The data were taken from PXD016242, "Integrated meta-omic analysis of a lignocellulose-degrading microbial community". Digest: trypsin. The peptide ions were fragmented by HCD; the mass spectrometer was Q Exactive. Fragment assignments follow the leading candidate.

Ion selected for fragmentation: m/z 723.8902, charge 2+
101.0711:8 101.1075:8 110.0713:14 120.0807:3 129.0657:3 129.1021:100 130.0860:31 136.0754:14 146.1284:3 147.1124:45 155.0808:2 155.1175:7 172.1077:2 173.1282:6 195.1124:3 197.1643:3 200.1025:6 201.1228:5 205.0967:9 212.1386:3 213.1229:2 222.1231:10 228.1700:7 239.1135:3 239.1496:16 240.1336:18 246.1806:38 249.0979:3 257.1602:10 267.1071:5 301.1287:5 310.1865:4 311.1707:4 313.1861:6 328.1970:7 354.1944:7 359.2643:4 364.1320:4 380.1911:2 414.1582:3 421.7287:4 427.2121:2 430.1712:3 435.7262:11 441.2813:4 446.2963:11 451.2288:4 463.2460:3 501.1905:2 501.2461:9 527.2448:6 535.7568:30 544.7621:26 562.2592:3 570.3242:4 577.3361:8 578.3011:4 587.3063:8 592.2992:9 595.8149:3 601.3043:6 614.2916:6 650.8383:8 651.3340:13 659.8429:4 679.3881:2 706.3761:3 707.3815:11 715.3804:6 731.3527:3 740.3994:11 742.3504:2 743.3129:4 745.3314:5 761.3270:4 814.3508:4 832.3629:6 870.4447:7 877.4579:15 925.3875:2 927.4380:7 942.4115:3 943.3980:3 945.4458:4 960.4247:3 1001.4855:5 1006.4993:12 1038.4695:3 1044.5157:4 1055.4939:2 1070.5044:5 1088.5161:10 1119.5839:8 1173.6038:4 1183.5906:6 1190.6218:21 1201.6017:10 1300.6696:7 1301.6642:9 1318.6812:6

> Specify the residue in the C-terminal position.
K, that is, lysine.

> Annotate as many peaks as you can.
147.1124: y1
246.1806: y2
359.2643: y3
446.2963: y4
577.3361: y5
740.3994: y6
877.4579: y7
1006.4993: y8
1119.5839: y9
1190.6218: y10
595.8149: y10(2+)
1318.6812: y11
659.8429: y11(2+)
257.1602: b2
328.1970: b3
441.2813: b4
570.3242: b5
707.3815: b6
354.1944: b6(2+)
870.4447: b7
435.7262: b7(2+)
1001.4855: b8
501.2461: b8(2+)
1088.5161: b9
544.7621: b9(2+)
1201.6017: b10
601.3043: b10(2+)
1300.6696: b11
650.8383: b11(2+)
129.1021: y1-18
130.0860: y1-17
228.1700: y2-18
1173.6038: y10-17
587.3063: y10-17(2+)
1301.6642: y11-17
651.3340: y11-17(2+)
239.1496: b2-18
240.1336: b2-17
310.1865: b3-18
311.1707: b3-17
427.2121: b7-17(2+)
1070.5044: b9-18
535.7568: b9-18(2+)
1183.5906: b10-18
592.2992: b10-18(2+)
101.1075: a1
679.3881: a6
715.3804: p-17(2+)
172.1077: QA-28 internal
173.1282: SI-28 internal
200.1025: QA internal
201.1228: SI internal
239.1135: EH-28 internal
249.0979: EH-18 internal
267.1071: EH internal
301.1287: HY internal
313.1861: QAL internal
380.1911: LEH internal
430.1712: EHY internal
451.2288: ALEH internal
101.0711: Q immonium
110.0713: H immonium
136.0754: Y immonium

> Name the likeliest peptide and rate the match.
KQALEHYMSIVK (prob. 99%)

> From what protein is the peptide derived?
Pyruvate carboxyltransferase (Cthe_3157, A3DK73, Acetivibrio thermocellus), residues 166 to 177.

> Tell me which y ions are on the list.
y1, y2, y3, y4, y5, y6, y7, y8, y9, y10 and y11.